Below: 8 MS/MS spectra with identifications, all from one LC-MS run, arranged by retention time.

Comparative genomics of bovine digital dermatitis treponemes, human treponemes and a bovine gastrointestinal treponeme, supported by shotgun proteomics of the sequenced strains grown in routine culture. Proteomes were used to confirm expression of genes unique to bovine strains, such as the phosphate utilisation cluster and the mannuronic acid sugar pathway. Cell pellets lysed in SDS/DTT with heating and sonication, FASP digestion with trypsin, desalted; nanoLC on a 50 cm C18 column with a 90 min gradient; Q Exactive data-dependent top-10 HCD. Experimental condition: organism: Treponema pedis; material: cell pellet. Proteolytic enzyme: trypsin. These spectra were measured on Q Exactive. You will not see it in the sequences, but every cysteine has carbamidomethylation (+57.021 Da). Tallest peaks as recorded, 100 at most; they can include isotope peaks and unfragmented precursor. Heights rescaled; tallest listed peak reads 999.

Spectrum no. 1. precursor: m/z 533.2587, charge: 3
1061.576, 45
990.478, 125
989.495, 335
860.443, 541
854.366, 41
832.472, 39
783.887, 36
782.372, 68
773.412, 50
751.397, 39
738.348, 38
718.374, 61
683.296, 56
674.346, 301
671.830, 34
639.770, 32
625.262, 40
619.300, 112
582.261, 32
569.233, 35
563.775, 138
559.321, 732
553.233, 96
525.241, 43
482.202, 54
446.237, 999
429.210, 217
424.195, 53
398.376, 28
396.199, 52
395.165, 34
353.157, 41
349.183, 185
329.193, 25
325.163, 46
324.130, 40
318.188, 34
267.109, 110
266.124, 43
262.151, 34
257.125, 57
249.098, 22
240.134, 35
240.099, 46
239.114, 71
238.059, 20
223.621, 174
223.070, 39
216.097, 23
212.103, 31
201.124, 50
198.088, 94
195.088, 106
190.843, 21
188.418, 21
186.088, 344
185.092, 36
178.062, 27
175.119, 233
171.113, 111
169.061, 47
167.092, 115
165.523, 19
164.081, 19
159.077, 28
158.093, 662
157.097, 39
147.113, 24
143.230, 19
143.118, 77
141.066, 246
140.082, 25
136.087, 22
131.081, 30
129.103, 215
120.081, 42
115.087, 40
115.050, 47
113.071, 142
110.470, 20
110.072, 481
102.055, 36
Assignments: 175.12: y1 +R, 262.15: y2 +S, 349.18: y3 +S, 446.24: y4 +P, 223.62: y4²⁺, 559.32: y5 +I, 674.35: y6 +D, 773.41: y7 +V, 860.44: y8 +S, 989.50: y9 +E, 563.78: y10²⁺ +H, 186.09: b2 +NA, 257.13: b3 +A, 429.21: y4-NH3, 619.30: y12-NH3²⁺, 169.06: b2-NH3, 239.11: b3-H2O, 240.10: b3-NH3, 158.09: a2, 131.08: int(AS-CO), 141.07: int(AS-H2O), 157.10: int(PS-CO), 159.08: int(AS), 167.09: int(GH-CO), 185.09: int(PS), 195.09: int(GH), 198.09: int(SAG-H2O), 216.10: int(SAG), 249.10: int(HE-H2O), 266.12: int(AGH), 267.11: int(HE), 324.13: int(GHE), 353.16: int(SAGH), 395.17: int(AGHE), 102.06: imm. E, 110.07: imm. H
Interpretation: NAASAGHESVDIPSSR
Est. probability: 99%
Bond coverage: 12 of 15
Protein match: Small ribosomal subunit protein uS8 (rpsH, S6A259)
Position in protein: 7-22
Neutral mass: 1596.754 Da

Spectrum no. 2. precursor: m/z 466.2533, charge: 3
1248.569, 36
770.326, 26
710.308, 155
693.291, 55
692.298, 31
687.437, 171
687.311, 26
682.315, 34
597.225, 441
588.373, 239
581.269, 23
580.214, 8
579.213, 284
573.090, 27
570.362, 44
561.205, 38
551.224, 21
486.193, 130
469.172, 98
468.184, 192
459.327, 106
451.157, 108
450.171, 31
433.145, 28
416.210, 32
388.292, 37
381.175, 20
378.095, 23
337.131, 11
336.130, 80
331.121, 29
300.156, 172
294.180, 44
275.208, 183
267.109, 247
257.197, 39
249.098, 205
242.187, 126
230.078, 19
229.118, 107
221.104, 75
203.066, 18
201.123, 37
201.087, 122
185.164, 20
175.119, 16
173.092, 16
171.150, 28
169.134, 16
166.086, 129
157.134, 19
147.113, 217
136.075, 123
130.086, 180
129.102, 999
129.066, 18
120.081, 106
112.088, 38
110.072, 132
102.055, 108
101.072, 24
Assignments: 147.11: y1 +K, 275.21: y2 +K, 388.29: y3 +L, 459.33: y4 +A, 588.37: y5 +E, 687.44: y6 +V, 267.11: b2 +EH, 469.17: b4 +SD, 597.23: b5 +Q, 710.31: b6 +I, 129.10: y1-H2O, 130.09: y1-NH3, 257.20: y2-H2O, 570.36: y5-H2O, 249.10: b2-H2O, 336.13: b3-H2O, 451.16: b4-H2O, 579.21: b5-H2O, 692.30: b6-H2O, 693.29: b6-NH3, 102.06: a1, 682.32: a6, 173.09: int(EA-CO), 201.09: int(EA), 201.12: int(VE-CO), 203.07: int(SD), 229.12: int(VE), 242.19: int(LK), 300.16: int(VEA), 468.18: int(HSDQ), 101.07: imm. Q, 110.07: imm. H, 337.13: b3-H2O 13C, 580.21: b5-H2O 13C
Interpretation: EHSDQIVEALKK
Est. probability: 99%
Bond coverage: 9 of 11
Protein match: Peptidase S9 prolyl oligopeptidase active sitedomain-containing protein (TPE_2272, S6A4T1)
Position in protein: 583-594
Neutral mass: 1395.738 Da

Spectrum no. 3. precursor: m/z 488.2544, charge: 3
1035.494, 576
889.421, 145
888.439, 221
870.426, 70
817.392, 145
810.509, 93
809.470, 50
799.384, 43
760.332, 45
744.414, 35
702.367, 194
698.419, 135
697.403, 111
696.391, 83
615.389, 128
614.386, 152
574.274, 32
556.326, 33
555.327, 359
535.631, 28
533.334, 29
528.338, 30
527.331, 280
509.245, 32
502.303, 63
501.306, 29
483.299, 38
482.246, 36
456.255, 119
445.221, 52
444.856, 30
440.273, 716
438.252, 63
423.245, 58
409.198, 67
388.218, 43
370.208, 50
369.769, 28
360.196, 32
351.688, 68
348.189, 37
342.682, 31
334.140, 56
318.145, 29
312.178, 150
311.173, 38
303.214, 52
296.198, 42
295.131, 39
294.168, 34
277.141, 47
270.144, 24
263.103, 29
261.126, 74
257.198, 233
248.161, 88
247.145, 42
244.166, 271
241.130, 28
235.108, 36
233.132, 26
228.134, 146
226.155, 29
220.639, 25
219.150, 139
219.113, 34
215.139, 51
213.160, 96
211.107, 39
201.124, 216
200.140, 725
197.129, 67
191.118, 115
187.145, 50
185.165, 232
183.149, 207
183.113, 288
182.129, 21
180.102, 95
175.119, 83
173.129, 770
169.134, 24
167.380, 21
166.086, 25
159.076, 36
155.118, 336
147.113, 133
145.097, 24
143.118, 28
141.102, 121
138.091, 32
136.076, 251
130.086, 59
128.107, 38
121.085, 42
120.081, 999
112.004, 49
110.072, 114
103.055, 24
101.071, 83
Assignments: 147.11: y1 +K, 303.21: y2 +R, 440.27: y3 +H, 220.64: y3²⁺, 702.37: y5 +FD, 351.69: y5²⁺, 817.39: y6 +D, 409.20: y6²⁺, 888.44: y7 +A, 1035.49: y8 +F, 228.13: b2 +NL, 130.09: y1-NH3, 423.25: y3-NH3, 342.68: y5-H2O²⁺, 799.38: y6-H2O, 870.43: y7-H2O, 509.25: y8-H2O²⁺, 211.11: b2-NH3, 311.17: b3-H2O, 200.14: a2, 482.25: precursor-H2O³⁺, 334.14: int(FAD), 348.19: int(TVF), 110.07: imm. H, 120.08: imm. F, 121.09: imm. F 13C
Interpretation: NLTVFADFDHRK
Est. probability: 99%
Bond coverage: 8 of 11
Protein match: Putative exported beta-lactamase protein (TPE_2035, S6A8V9)
Position in protein: 50-61
Neutral mass: 1461.741 Da
Another precursor seems to contribute: VLM(+15.99)ILGSPK (2+, m/z 487.29): 213.16: b2, 244.17: y2, 360.20: b3, 388.22: y4, 501.31: y5, 614.39: y6

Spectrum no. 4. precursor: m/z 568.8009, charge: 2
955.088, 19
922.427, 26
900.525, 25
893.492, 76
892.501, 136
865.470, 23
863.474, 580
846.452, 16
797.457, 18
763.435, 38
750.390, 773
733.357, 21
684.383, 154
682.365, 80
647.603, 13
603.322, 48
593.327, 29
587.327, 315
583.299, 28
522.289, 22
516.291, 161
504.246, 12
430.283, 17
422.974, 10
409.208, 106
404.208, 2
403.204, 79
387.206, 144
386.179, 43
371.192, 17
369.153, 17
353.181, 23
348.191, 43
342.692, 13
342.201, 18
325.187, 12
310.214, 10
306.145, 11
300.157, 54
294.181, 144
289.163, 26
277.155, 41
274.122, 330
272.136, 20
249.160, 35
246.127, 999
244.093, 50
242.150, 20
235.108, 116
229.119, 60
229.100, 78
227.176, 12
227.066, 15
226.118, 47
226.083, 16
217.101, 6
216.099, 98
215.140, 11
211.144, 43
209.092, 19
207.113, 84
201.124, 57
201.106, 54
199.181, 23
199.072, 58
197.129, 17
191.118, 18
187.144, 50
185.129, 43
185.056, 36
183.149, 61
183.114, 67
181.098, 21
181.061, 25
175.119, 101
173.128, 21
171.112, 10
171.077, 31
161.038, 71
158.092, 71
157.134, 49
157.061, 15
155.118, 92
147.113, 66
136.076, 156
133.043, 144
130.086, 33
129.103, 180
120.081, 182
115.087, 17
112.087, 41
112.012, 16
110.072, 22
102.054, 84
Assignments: 175.12: y1 +R, 289.16: y3 +GG, 403.20: y4 +N, 516.29: y5 +I, 587.33: y6 +A, 750.39: y7 +Y, 863.47: y8 +L, 274.12: b2 +CL, 387.21: b3 +L, 158.09: y1-NH3, 272.14: y3-NH3, 386.18: y4-NH3, 733.36: y7-NH3, 846.45: y8-NH3, 133.04: a1, 246.13: a2, 157.13: int(AI-CO), 185.13: int(AI), 199.18: int(LL-CO), 207.11: int(YA-CO), 227.18: int(LL), 235.11: int(YA), 249.16: int(LY-CO), 277.16: int(LY), 348.19: int(LYA), 112.09: imm. R-NH3, 136.08: imm. Y, 404.21: y4 13C
Interpretation: CLLYAINGGR
Est. probability: 99%
Bond coverage: 7 of 9
Protein match: Formate acetyltransferase (TPE_1458, S5ZZY6)
Position in protein: 443-452
Neutral mass: 1135.587 Da
Another precursor seems to contribute: NEEGLAIDFK (2+, m/z 568.29): 147.11: y1, 244.09: b2, 294.18: y2, 409.21: y3, 522.29: y4, 593.33: y5, 763.44: y7

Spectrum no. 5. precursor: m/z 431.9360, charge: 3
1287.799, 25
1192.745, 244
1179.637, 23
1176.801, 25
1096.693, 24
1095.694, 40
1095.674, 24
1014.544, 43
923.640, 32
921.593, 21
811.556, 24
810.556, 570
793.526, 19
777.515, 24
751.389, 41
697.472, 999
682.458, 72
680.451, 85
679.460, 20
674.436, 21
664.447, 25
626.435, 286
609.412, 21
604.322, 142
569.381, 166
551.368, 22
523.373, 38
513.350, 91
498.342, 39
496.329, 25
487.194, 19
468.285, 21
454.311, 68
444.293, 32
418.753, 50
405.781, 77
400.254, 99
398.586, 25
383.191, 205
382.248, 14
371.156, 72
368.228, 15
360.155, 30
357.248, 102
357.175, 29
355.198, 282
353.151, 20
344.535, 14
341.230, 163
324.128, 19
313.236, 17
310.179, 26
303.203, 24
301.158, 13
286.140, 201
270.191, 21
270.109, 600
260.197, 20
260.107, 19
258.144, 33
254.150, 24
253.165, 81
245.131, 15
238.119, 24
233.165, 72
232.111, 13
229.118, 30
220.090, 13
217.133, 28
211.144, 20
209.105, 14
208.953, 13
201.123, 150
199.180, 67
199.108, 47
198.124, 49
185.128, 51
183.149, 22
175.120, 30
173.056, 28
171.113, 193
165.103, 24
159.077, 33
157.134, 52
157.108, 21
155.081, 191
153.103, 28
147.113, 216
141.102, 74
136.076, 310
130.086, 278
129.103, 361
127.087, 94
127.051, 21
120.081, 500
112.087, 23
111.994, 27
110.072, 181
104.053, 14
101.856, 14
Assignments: 147.11: y1 +K, 260.20: y2 +L, 357.25: y3 +P, 513.35: y4 +R, 626.44: y5 +I, 697.47: y6 +A, 810.56: y7 +I, 405.78: y7²⁺, 923.64: y8 +I, 1095.69: y10 +GD, 1192.75: y11 +P, 199.11: b2 +TP, 371.16: b4 +GD, 129.10: y1-H2O, 130.09: y1-NH3, 496.33: y4-NH3, 609.41: y5-NH3, 680.45: y6-NH3, 793.53: y7-NH3, 238.12: b3-H2O, 171.11: a2, 270.11: int(PGD), 286.14: int(GDI), 341.23: int(AIR), 383.19: int(PGDI), 454.31: int(IAIR), 112.09: imm. R-NH3, 811.56: y7 13C, 1096.69: y10 13C
Interpretation: TPGDIIAIRPLK
Est. probability: 99%
Bond coverage: 10 of 11
Protein match: Cell shape-determining protein MreB (mreB, S6A8Q9)
Position in protein: 60-71
Neutral mass: 1292.786 Da

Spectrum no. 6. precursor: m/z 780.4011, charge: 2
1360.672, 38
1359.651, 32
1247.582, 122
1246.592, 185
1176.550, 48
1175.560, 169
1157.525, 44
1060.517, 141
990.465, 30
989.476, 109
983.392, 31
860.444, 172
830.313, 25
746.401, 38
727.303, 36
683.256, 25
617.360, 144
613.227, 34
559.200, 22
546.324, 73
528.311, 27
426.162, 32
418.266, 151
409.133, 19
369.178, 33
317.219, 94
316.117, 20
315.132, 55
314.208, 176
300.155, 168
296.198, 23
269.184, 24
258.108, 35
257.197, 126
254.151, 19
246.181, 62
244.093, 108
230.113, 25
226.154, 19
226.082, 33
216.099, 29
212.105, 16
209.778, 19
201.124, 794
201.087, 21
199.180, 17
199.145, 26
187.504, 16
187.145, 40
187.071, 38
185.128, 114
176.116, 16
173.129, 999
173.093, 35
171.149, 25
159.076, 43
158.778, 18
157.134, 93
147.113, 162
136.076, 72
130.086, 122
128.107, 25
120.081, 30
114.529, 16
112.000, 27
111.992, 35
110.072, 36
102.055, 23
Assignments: 147.11: y1 +K, 246.18: y2 +V, 317.22: y3 +A, 418.27: y4 +T, 546.32: y5 +Q, 617.36: y6 +A, 746.40: y7 +E, 860.44: y8 +N, 989.48: y9 +E, 1060.52: y10 +A, 1175.56: y11 +D, 1246.59: y12 +A, 1359.65: y13 +I, 201.12: b2 +SI, 314.21: b3 +I, 130.09: y1-NH3, 528.31: y5-H2O, 1157.53: y11-H2O, 296.20: b3-H2O, 173.13: a2, 157.13: int(IA-CO), 159.08: int(AD-CO), 173.09: int(TA), 185.13: int(IA), 187.07: int(AD), 201.09: int(AE), 212.11: int(QT-H2O), 216.10: int(EN-CO), 226.08: int(EN-H2O), 230.11: int(QT), 244.09: int(EN), 258.11: int(ADA), 300.16: int(IAD), 315.13: int(AEN), 102.06: imm. E
Interpretation: SIIADAENEAQTAVK
Est. probability: 99%
Bond coverage: 13 of 14
Protein match: V-type ATP synthase subunit E (atpE, S6A019)
Position in protein: 37-51
Neutral mass: 1558.788 Da

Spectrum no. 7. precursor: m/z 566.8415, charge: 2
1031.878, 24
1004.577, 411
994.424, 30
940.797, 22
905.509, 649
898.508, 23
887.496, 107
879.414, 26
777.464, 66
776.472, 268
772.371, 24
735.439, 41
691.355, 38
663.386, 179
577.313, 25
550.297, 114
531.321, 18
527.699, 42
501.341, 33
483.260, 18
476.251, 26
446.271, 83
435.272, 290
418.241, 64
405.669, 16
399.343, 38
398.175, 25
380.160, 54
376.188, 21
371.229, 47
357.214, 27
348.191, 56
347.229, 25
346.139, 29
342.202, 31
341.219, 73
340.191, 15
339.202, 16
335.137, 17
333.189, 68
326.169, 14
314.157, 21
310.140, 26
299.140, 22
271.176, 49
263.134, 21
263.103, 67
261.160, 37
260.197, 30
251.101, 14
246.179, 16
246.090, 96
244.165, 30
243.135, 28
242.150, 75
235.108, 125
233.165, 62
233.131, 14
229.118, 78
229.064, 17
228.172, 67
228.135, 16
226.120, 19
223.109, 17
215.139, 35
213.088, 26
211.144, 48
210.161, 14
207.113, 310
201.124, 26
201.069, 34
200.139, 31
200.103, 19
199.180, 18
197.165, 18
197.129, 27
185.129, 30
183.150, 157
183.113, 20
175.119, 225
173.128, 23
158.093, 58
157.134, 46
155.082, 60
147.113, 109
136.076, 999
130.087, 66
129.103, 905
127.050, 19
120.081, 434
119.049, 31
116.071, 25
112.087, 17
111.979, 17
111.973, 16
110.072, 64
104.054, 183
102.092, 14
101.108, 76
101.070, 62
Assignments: 175.12: y1 +R, 435.27: y3 +FL, 550.30: y4 +D, 663.39: y5 +I, 776.47: y6 +I, 905.51: y7 +E, 1004.58: y8 +V, 228.17: b2 +KV, 357.21: b3 +E, 158.09: y1-NH3, 271.18: y2-NH3, 418.24: y3-NH3, 887.50: y7-H2O, 210.16: b2-H2O, 211.14: b2-NH3, 339.20: b3-H2O, 340.19: b3-NH3, 101.11: a1, 342.20: int(VEI), 376.19: int(IDF), 112.09: imm. R-NH3, 120.08: imm. F
Interpretation: KVEIIDFLR
Est. probability: 99%
Bond coverage: 7 of 8
Protein match: Flagellar protein FliL (fliL, S6A300)
Position in protein: 126-134
Neutral mass: 1131.668 Da

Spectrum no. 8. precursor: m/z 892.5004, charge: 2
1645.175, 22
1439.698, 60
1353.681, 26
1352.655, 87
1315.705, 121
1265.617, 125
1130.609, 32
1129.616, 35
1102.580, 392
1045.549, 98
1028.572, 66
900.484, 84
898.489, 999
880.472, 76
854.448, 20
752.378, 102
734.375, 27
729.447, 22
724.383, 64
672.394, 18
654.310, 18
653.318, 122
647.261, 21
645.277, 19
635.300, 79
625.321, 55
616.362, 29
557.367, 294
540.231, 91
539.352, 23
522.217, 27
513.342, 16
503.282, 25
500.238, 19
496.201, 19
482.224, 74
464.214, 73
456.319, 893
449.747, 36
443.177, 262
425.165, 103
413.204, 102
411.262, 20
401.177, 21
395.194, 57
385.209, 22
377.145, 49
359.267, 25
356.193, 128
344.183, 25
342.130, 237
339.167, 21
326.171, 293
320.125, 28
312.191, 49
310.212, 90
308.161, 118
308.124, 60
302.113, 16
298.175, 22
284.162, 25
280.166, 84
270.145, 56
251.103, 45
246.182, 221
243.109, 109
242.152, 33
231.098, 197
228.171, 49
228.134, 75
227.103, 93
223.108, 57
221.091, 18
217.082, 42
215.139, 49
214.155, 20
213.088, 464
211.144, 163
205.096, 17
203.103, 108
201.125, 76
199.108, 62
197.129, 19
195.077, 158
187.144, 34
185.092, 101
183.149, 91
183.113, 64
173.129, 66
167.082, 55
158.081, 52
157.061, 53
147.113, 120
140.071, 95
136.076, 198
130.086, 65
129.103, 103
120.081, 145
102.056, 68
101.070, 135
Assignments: 147.11: y1 +K, 503.28: y4 +DQL, 616.36: y5 +L, 729.45: y6 +I, 1028.57: y10, 1129.62: y11 +T, 1315.71: y13 +SV, 228.13: b2 +IN, 356.19: b3 +Q, 129.10: y1-H2O, 130.09: y1-NH3, 339.17: b3-NH3, 101.07: imm. Q
Interpretation: INQISVTGGGQILDQLK
Est. probability: 90%
Bond coverage: 9 of 16
Protein match: Band 7 domain-containing protein (TPE_1051, S5ZLU0)
Position in protein: 341-357
Neutral mass: 1782.986 Da
Another precursor seems to contribute: ETLSSYGFPEDTPIVK (2+, m/z 891.94): 231.10: b2, 246.18: y2, 344.18: b3, 359.27: y3, 456.32: y4, 557.37: y5, 672.39: y6, 898.49: y8, 1045.55: y9, 1102.58: y10, 1439.70: y13